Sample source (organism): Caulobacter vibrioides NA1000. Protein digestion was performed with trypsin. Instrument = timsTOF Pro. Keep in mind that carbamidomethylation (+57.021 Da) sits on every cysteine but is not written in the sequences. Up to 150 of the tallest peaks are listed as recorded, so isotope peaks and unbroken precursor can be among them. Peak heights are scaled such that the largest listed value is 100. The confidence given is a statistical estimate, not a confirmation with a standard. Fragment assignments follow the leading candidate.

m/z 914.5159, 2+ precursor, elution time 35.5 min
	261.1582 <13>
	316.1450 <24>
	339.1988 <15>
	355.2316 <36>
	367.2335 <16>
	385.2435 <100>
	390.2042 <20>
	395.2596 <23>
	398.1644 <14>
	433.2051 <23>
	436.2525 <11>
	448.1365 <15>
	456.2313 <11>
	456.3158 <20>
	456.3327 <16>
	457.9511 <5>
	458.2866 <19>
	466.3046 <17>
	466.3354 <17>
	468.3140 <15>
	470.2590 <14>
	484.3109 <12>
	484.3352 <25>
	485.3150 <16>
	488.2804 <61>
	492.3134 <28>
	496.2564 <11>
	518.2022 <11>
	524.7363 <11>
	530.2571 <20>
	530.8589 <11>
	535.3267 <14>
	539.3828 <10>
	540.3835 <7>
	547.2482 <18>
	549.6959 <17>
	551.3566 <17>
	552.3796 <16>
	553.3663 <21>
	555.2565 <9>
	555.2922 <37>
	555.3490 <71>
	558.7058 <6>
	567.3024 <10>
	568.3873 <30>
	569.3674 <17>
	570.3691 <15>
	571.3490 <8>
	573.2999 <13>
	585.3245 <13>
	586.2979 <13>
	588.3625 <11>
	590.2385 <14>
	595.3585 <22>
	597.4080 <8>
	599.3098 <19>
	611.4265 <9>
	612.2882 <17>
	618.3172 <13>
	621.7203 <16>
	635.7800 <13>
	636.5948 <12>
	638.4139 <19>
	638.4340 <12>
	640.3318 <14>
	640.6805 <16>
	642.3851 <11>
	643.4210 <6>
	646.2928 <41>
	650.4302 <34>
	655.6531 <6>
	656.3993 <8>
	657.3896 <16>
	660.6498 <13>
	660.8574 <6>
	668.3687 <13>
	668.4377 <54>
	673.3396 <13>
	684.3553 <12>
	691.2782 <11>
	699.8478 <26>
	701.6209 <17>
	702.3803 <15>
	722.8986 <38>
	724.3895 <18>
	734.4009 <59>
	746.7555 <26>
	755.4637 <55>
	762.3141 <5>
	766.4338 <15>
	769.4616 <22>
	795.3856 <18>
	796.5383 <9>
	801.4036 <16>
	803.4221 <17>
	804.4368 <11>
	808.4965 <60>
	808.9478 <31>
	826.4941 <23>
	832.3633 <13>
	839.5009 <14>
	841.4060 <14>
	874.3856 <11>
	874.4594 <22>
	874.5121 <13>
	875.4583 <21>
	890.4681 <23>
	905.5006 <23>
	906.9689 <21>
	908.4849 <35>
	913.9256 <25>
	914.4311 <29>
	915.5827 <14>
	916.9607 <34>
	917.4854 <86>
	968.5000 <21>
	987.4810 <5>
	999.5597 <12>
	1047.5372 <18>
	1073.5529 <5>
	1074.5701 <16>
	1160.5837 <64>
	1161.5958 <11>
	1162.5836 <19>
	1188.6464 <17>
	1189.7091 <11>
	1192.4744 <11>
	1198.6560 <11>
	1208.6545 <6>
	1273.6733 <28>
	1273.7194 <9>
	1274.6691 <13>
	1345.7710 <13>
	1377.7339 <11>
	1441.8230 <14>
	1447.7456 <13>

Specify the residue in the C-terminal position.
Lysine, symbol K.

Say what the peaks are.
m/z 261.16: y2 +NK
m/z 488.28: y4 +QV
m/z 702.38: y6 +DV
m/z 803.42: y7 +T
m/z 874.46: y8 +A
m/z 1073.55: y10 +AQ
m/z 1160.58: y11 +S
m/z 1273.67: y12 +L
m/z 385.24: b4
m/z 484.31: b5 +V
m/z 555.35: b6 +A
m/z 668.44: b7 +L
m/z 755.46: b8 +S
m/z 826.49: b9 +A
m/z 367.23: b4-H2O
m/z 466.30: b5-H2O
m/z 808.50: b9-H2O
m/z 456.32: a5
m/z 905.50: precursor-H2O++
m/z 355.23: AVAL internal
m/z 875.46: y8 13C
m/z 1161.60: y11 13C
m/z 1274.67: y12 13C

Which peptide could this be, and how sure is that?
1. LVTAVALSAQATDVQVNK, secure, 99%

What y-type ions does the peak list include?
y2, y4, y6, y7, y8, y10, y11 and y12.